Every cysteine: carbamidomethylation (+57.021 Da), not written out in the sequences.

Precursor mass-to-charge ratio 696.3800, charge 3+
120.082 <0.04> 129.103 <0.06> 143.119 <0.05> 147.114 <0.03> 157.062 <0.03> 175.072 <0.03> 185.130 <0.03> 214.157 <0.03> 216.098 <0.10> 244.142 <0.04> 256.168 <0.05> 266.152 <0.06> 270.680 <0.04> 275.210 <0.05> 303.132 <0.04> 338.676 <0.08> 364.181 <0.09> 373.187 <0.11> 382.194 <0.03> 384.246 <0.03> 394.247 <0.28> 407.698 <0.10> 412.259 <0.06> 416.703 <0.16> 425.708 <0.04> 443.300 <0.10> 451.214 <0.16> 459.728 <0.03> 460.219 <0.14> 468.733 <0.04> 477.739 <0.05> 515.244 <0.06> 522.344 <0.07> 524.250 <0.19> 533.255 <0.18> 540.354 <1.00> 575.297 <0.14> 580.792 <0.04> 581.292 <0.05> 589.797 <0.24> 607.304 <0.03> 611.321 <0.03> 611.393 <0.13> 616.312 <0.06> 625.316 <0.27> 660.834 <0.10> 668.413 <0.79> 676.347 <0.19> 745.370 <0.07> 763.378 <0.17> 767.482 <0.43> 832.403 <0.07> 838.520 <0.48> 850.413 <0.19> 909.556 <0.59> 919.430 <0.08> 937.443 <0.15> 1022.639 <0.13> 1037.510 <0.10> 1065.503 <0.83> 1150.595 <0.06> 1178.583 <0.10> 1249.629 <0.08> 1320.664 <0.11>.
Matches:
- RSPSFTSSSQIAAVGAPPAKK - confident, 99%
Mods: none
Precursor mass error: +0.5 ppm
Intensity explained: 91%
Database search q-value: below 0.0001
Stretches of unproven order: R1-S2, P3-F5, P18-A19
Fragment ions:
mz,ion
540.354,y5
1065.503,b10
668.413,y7
909.556,y10
838.520,y9
767.482,y8
394.247,int(PPAK)
625.316,b12^2
589.797,b11^2
676.347,b6
524.250,b10-H2O^2
850.413,b8
533.255,b10^2
763.378,b7
416.703,b8-H2O^2
937.443,b9
575.297,b5
460.219,b9-H2O^2
611.393,y6
1022.639,y11
1320.664,b13
373.187,b7-H2O^2
1178.583,b11
660.834,b13^2
216.098,int(SQ)
1037.510,a10
443.300,y4
338.676,b6^2
1249.629,b12
919.430,b9-H2O
832.403,b8-H2O
745.370,b7-H2O
129.103,y1-H2O
1150.595,a11
266.152,int(APP)
616.312,b12-H2O^2
275.210,y2
256.168,int(IAA)
581.292,b11-H2O^2 M+1
244.142,b2
270.680,y5^2
425.708,b8^2
303.132,int(SSQ)
580.792,b11-H2O^2
120.082,immonium F
175.072,int(SS)
384.246,y8^2
147.114,y1
185.130,int(IA)
157.062,int(SS-H2O)
382.194,b7^2

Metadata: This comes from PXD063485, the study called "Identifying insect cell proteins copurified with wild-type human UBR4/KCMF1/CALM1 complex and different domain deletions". The specimen is from Trichoplusia ni. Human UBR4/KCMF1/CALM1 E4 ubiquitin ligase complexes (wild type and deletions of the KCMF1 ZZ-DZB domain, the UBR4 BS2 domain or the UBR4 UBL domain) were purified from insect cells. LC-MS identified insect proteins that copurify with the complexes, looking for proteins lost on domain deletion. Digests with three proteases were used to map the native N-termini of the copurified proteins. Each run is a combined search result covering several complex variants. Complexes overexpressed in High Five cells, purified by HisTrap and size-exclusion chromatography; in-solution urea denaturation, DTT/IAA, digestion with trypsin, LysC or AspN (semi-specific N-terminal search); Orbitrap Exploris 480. Experimental condition: strain: High Five cells; material: purified recombinant human UBR4/KCMF1/CALM1 complex with copurified insect proteins; extract: HisTrap affinity and size-exclusion purification. The protease used was trypsin. Acquired on Orbitrap Exploris 480 with HCD.